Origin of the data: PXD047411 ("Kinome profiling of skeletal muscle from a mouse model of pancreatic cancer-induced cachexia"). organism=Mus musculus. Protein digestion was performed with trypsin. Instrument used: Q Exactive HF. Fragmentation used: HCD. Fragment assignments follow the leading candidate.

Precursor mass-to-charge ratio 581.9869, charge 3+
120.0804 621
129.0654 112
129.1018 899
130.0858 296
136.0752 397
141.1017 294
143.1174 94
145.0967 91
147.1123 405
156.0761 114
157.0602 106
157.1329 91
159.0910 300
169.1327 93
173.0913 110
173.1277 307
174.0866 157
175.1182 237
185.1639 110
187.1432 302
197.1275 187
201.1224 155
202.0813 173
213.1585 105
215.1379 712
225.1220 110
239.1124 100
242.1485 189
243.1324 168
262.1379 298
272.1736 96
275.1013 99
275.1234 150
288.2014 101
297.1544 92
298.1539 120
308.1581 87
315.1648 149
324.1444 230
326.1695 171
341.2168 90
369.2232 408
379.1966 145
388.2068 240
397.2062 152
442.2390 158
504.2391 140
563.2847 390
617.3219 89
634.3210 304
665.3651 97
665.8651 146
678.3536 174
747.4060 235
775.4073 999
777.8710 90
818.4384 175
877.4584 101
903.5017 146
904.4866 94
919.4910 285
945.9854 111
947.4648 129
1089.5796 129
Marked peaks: {"175.1182": "y1+", "678.3536": "y6+", "775.4073": "y7+", "388.2068": "y7++", "903.5017": "y8+", "1089.5796": "y9+", "665.8651": "y11++", "202.0813": "b2+", "315.1648": "b3+", "297.1544": "b3-H2O+", "397.2062": "b4-NH3+", "174.0866": "a2+", "341.2168": "int(VLQ)", "136.0752": "imm Y", "159.0910": "imm W"}
Call: NSLVLQWKPPVYSGR (99%)
Formula: C81H126N22O21 | Calculated monoisotopic mass: 1742.9468 Da | Precursor error: -4.5 ppm | Matched intensity: 26% | Source protein: Myomesin-1 (Myom1, Q62234) | Residues: 1035-1049
Probable second peptide in the scan: EITALAPSTMK, 2+, precursor 581.31. Ions: y1+ 147.1123, b2+ 243.1324, y3+ 379.1966, y5+ 563.2847, y6+ 634.3210, y7+ 747.4060, y8+ 818.4384, y9+ 919.4910